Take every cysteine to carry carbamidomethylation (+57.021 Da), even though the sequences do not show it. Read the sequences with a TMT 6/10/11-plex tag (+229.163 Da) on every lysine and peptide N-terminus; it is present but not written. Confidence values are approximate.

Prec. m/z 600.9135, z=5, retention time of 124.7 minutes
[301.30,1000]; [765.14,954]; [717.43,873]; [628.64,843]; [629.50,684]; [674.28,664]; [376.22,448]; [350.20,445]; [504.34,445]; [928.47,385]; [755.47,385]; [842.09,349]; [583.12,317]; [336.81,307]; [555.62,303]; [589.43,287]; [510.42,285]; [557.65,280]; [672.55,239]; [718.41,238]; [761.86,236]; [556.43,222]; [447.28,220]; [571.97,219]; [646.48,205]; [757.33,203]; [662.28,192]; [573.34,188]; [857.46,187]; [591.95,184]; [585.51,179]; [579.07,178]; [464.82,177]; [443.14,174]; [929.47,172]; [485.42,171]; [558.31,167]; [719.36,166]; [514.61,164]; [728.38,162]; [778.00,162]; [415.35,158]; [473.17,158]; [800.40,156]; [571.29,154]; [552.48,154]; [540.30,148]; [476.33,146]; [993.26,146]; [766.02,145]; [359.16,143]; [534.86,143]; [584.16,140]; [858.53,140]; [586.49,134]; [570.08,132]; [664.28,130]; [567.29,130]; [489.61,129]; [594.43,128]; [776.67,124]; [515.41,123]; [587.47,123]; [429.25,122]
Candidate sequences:
1) TDVTAPDVEVSQPGMEVDVEAPGAK isolated at M+1 (90%)
Molecular formula: C123[13C]8H213N29[15N]2O46S | From protein: Protein AHNAK2 (AHNAK2, Q8IVF2) | Location: 3095-3119 | Order taken from the database: T1-T4, P6-Q12, P13-V17, D18-E20
Identified fragments: 376.22 (y1) | 447.28 (y2) | 504.34 (y3) | 301.30 (y4^2) | 672.55 (y5) | 336.81 (y5^2) | 765.14 (y13^2) | 646.48 (b4) | 717.43 (b5) | 993.26 (b17^2) | 718.41 (b5+i)

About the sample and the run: The sample was taken from Homo sapiens. Enzyme used for proteolysis: trypsin. Acquired on Orbitrap Fusion with CID. Fragments were measured at unit resolution, so match them within 0.5 m/z.